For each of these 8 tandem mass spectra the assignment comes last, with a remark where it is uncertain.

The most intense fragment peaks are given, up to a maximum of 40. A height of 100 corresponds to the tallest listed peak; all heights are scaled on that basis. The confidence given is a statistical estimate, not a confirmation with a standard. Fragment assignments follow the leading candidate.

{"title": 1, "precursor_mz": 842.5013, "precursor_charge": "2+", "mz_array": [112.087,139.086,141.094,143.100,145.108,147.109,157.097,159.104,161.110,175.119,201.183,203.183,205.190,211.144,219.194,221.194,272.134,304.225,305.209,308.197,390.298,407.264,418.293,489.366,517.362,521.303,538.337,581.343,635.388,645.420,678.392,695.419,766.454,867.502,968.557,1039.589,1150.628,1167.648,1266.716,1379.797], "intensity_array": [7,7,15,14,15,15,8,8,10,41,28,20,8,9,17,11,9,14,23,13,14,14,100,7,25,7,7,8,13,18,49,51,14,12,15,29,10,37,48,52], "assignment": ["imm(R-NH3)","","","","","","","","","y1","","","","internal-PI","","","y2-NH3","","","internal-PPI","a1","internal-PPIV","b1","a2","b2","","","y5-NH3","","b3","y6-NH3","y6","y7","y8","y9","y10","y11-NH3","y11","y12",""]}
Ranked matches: {"(itraq8)-LVQATTAPPIVNR": "99%"}

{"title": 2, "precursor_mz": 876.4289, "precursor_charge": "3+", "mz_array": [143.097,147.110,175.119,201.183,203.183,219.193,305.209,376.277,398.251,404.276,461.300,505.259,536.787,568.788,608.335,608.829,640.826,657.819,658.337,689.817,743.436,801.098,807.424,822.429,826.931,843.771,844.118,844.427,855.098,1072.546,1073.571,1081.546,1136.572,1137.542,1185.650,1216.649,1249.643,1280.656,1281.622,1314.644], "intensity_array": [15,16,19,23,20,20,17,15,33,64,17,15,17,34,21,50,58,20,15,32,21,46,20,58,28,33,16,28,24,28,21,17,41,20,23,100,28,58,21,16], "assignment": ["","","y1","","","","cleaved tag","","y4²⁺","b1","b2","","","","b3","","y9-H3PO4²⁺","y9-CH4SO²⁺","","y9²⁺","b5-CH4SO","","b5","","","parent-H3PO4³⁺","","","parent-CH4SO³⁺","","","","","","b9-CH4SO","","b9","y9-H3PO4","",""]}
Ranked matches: {"(itraq8)-VGM(ox)AQSNQIPGM(ox)S(ph)DSTK(itraq8)R": "55%", "(itraq8)-VGM(ox)AQSNQIPGM(ox)SDS(ph)TK(itraq8)R": "30%", "(itraq8)-VGM(ox)AQSNQIPGM(ox)SDST(ph)K(itraq8)R": "5%"}

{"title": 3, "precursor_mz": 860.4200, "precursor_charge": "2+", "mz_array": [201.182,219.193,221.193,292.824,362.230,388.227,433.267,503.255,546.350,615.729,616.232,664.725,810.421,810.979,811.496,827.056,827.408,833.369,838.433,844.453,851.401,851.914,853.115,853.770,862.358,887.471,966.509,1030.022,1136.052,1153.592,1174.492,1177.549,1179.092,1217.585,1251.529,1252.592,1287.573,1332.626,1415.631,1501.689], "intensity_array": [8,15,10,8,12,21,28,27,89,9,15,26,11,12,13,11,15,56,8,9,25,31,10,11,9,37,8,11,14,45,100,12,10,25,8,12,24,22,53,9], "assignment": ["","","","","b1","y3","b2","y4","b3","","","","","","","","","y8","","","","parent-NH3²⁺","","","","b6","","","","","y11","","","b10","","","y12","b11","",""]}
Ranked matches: {"(itraq8)-GALPEDSAGDDNVR": "90%"}

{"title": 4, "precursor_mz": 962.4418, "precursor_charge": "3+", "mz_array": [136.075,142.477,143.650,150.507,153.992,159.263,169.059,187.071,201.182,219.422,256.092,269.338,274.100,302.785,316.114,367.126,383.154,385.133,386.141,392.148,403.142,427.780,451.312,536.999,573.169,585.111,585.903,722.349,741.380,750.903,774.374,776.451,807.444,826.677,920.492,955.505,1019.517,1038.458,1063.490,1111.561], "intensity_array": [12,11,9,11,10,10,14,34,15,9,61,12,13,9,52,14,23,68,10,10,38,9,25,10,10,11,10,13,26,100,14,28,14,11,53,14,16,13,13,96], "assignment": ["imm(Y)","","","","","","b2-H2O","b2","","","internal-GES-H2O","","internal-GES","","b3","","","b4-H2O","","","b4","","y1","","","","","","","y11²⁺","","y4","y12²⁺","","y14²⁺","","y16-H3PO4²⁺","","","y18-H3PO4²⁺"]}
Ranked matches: {"(ac)-SGESYPSES(ph)PEIPTSRPADSTHK(itraq8)": "85%"}

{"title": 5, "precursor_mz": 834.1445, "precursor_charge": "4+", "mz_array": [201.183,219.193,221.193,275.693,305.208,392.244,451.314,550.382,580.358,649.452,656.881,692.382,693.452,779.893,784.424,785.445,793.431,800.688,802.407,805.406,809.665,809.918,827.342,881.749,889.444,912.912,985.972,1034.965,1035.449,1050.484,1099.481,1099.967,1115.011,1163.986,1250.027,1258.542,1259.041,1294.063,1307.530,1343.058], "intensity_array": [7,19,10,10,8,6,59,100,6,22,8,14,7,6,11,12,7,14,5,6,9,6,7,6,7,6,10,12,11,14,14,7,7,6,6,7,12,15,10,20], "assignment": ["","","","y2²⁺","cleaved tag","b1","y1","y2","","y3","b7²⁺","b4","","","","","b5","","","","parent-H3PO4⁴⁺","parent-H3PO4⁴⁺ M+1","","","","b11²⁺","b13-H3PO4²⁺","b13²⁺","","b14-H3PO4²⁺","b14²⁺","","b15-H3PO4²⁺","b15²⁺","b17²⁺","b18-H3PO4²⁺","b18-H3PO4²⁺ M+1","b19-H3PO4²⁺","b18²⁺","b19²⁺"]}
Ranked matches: {"(itraq8)-SSNVTSK(itraq8)S(ph)DDDDEEEDGDAVVK(itraq8)": "80%", "(itraq8)-SSNVTS(ph)K(itraq8)SDDDDEEEDGDAVVK(itraq8)": "15%"}

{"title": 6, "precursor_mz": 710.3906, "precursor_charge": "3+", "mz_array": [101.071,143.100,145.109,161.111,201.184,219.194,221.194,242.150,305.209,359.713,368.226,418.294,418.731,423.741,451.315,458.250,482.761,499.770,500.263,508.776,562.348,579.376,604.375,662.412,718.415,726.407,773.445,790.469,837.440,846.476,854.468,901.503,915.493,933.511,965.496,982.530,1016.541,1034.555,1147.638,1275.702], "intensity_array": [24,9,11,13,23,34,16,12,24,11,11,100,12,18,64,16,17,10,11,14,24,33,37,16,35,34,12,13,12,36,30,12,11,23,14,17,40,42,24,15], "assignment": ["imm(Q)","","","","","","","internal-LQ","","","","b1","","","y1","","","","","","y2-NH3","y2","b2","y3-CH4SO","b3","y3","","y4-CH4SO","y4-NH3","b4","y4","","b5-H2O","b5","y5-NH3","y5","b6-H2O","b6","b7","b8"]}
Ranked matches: {"(itraq8)-IWNQSTLQQM(ox)QK(itraq8)": "99%"}

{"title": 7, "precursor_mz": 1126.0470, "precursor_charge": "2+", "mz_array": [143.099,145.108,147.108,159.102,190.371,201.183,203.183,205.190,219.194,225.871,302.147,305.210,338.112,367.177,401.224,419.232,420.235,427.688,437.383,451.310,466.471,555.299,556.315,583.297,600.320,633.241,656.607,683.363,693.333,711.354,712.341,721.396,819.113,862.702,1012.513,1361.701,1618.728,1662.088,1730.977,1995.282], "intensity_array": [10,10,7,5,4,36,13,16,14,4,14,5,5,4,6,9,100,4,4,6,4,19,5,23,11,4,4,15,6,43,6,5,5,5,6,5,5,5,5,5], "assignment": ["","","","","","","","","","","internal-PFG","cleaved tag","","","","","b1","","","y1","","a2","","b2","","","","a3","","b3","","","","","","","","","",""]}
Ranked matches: {"(itraq8)-DYQPFGVYSANSS(ph)K(itraq8)": "50%", "(itraq8)-DYQPFGVYSANS(ph)SK(itraq8)": "25%", "(itraq8)-DYQPFGVYS(ph)ANSSK(itraq8)": "10%"}

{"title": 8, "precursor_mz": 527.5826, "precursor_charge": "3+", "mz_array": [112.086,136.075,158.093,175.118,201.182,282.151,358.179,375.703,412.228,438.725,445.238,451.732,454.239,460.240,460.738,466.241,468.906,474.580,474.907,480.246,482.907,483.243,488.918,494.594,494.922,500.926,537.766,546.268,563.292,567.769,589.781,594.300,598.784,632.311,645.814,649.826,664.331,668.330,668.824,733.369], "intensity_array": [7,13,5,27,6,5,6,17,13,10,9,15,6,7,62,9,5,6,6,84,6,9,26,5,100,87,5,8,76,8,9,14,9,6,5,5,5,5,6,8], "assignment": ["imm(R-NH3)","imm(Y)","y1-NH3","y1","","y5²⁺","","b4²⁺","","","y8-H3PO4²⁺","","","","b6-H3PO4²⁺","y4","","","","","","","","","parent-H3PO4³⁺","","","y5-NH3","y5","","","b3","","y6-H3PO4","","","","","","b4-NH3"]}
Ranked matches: {"(itraq8)-SSDRTS(ph)PGAYR": "98%"}

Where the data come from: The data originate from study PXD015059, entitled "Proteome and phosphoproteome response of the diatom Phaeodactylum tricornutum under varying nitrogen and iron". The sample is from Phaeodactylum tricornutum. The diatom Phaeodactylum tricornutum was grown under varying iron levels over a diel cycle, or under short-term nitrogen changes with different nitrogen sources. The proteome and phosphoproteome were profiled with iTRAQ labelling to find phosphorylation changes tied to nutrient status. Enzymatic digestion was performed using trypsin. For these measurements the instrument was LTQ Orbitrap Velos.